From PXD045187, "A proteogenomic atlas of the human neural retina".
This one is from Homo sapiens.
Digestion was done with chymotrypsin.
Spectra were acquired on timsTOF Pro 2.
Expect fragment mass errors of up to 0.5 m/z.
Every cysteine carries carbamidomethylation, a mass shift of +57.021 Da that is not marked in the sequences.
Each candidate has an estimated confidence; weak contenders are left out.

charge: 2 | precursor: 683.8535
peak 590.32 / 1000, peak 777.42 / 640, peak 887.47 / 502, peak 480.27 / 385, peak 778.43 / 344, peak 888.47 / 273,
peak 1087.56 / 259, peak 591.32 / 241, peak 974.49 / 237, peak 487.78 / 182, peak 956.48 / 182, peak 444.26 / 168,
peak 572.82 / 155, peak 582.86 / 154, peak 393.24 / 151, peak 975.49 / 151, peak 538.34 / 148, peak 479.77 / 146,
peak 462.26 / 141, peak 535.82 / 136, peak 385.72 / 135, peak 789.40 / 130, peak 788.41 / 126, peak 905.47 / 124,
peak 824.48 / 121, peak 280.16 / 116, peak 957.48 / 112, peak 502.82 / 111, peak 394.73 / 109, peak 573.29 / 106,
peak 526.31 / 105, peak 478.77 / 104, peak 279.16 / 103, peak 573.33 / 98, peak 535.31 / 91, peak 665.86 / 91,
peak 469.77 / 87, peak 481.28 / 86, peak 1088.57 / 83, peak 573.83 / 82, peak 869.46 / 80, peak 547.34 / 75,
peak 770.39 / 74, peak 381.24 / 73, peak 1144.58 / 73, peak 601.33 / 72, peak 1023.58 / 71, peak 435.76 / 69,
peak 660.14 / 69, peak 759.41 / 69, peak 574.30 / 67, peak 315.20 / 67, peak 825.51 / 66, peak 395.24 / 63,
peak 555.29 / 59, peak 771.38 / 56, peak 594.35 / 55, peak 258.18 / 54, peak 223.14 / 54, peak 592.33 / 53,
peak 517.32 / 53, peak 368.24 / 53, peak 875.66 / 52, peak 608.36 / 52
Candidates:
* KM(ox)SVQPTVSLGGF (very strong, 99%)
PTMs: oxidation on M2 | Molecular formula: C60H99N15O19S | Mass error: -2.8 ppm | Cleavages seen: 8 of 12 | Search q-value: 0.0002 | Protein: Nucleophosmin (NPM1, P06748) | Measured neutral mass: 1365.692 Da | Order taken from the database: K1-V4, P6-T7
Fragment ions:
590.32,b5
777.42,y8
887.47,b8
480.27,y5
778.43,y8 isotope
1087.56,b10
591.32,b5 isotope
974.49,b9
487.78,b9 2+
956.48,b9-H2O
444.26,b4-H2O
572.82,b11 2+
393.24,y4
975.49,b9 isotope
462.26,b4
788.41,b7
905.47,y9
280.16,y3
394.73,b7 2+
573.29,b5-NH3
481.28,y5 isotope
1088.57,b10 isotope
869.46,b8-H2O
770.39,b7-H2O
1144.58,b11
601.33,b12 2+
759.41,y8-H2O
258.18,b2-H2O
223.14,y2